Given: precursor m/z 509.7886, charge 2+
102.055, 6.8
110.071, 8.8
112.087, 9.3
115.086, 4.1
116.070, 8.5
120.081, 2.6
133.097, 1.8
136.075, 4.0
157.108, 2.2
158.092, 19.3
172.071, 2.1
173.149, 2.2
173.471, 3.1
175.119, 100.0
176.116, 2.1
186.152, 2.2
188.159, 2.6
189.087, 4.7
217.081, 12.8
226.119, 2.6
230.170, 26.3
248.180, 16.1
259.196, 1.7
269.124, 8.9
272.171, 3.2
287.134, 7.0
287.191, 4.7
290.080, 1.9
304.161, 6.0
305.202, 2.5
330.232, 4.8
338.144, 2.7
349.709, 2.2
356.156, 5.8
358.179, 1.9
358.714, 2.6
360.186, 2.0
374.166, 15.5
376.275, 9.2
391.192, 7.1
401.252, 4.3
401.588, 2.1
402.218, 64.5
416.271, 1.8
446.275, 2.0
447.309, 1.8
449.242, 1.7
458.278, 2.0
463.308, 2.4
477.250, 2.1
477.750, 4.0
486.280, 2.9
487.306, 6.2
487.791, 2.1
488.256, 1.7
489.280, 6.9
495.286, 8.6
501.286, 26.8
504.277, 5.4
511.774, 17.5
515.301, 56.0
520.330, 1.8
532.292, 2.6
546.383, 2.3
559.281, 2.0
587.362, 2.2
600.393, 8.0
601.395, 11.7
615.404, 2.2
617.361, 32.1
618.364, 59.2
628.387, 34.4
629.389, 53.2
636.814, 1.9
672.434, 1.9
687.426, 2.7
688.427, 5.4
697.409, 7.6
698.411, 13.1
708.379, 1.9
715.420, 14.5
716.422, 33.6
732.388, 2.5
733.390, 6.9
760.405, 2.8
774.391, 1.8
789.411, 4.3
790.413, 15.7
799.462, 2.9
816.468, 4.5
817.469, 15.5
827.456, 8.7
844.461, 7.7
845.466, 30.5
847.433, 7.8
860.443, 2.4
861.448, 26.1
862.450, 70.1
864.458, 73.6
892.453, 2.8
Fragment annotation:
175.119 y1
304.161 y2
391.192 y3
504.277 y4
617.361 y5
732.388 y6
287.191 b1
402.218 b2
515.301 b3
628.387 b4
715.420 b5
844.461 b6
157.108 y1-H2O
158.092 y1-NH3
287.134 y2-NH3
374.166 y3-NH3
697.409 b5-H2O
259.196 a1
487.306 a3
600.393 a4
687.426 a5
816.468 a6
102.055 immonium E
112.087 immonium R-NH3
230.170 tag ion
Peptide call: (+229.16)-GDLISER
Estimated confidence: almost certain, 99%
Modified residues: a TMT 6/10/11-plex tag on the N-terminus; Chemical formula: C40[13C]4H76N11[15N]O15; Theoretical neutral mass: 1017.5658 Da; Intensity explained: 40%; Bond coverage: 6 of 6; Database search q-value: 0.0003; From protein: NADH-ubiquinone oxidoreductase B15 subunit (CTHT_0024350, G0S5C8); Protein's organism: Chaetomium thermophilum

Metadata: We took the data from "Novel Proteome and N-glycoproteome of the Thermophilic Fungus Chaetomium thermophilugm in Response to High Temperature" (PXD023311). The sample was taken from Thermochaetoides thermophila. Recorded for this sample: strain: CGMCC 3.17990; material: mycelium; medium: CCM medium; time: 3 days growth; temperature: 30, 50 and 55 °C mixed in one TMT set; fraction: 7. Digestion: trypsin. Which instrument and fragmentation? Q Exactive Plus and HCD.